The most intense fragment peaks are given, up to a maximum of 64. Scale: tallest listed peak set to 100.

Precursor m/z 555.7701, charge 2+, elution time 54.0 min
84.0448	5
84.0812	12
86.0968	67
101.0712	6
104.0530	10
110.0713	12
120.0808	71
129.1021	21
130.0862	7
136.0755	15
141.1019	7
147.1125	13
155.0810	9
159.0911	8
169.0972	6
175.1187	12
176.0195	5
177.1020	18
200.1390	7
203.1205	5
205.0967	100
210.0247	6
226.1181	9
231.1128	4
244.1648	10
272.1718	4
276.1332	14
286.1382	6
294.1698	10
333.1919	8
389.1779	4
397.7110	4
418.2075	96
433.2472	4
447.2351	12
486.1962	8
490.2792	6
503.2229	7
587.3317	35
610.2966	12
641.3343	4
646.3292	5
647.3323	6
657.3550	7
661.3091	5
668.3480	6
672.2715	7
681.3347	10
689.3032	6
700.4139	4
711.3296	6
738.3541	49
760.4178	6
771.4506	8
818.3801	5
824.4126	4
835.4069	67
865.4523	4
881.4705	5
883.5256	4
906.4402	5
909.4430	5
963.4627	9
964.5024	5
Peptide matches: {"FGAPGAYNWK": "99%"}
Mods: none; Explained intensity: 66%; Protein match: Integrin alpha-3 (ITGA3, P26006); Observed mass: 1109.526 Da
Matched peaks:
m/z 84.0812: K-NH3 immonium
m/z 120.0808: F immonium
m/z 129.1021: y1-H2O
m/z 130.0862: y1-NH3
m/z 136.0755: Y immonium
m/z 141.1019: internal AP-CO
m/z 147.1125: y1
m/z 155.0810: internal PG
m/z 159.0911: W immonium
m/z 169.0972: internal AP
m/z 177.1020: a2
m/z 205.0967: b2
m/z 226.1181: internal GAP
m/z 276.1332: b3
m/z 333.1919: y2
m/z 389.1779: internal PGAY
m/z 418.2075: y7++
m/z 447.2351: y3
m/z 503.2229: internal PGAYN
m/z 610.2966: y4
m/z 681.3347: y5
m/z 689.3032: internal PGAYNW
m/z 738.3541: y6
m/z 818.3801: y7-NH3
m/z 835.4069: y7
m/z 906.4402: y8
m/z 963.4627: y9

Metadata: Organism of origin: Homo sapiens. Conditions of this sample: material: lung tissue; clinical group: adjacent non-malignant lung tissue; method: nanoLC-MS/MS, Q Exactive Plus, data-dependent, label-free. These are HCD spectra.